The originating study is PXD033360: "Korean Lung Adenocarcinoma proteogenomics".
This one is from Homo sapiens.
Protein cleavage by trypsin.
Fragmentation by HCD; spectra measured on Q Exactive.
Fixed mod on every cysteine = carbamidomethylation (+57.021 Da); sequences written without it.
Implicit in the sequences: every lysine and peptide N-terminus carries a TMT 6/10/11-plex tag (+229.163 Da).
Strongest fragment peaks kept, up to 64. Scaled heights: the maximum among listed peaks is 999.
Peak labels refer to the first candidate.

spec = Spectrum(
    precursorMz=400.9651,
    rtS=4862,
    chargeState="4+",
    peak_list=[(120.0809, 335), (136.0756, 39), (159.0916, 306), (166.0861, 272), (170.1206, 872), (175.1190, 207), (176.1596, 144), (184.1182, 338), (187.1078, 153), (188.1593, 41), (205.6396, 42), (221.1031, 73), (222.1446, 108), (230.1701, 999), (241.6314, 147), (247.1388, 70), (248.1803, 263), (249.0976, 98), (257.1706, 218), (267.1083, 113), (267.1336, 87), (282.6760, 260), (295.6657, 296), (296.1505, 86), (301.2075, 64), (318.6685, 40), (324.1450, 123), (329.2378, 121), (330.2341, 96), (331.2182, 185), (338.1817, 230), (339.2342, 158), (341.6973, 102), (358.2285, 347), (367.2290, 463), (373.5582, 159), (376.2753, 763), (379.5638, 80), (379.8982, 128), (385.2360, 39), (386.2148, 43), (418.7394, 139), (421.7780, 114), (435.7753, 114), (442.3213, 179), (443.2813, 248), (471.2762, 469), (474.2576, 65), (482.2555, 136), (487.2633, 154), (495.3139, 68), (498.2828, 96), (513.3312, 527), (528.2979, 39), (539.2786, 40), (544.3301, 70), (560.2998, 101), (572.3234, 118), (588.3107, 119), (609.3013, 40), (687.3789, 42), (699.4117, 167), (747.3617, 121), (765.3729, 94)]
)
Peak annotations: 230.17 whole tag | 376.28 y1 | 513.33 y2 | 367.23 b1 | 184.12 b1++ | 159.09 imm(W) | 257.17 y2++ | 699.41 y3 | 339.23 a1 | 241.63 b2++ | 418.74 y4++ | 482.26 b2 | 747.36 b5-H2O | 341.70 y3-NH3++ | 560.30 y7++ | 765.37 b5 | 474.26 y5-H2O++ | 609.30 y8-NH3++ | 539.28 b3 | 318.67 b4++
Top hit: HN(deam)GPEHWHK (prob. 0.99)
Modified residues: deamidation on N2 | Chemical formula: C67[13C]8H107N19[15N]2O18 | Monoisotopic mass: 1599.8312 Da | Precursor mass error: +0.1 ppm | Intensity explained: 41% | Bond coverage: 8 of 8 | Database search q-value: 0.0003 | Order not shown by the fragments: none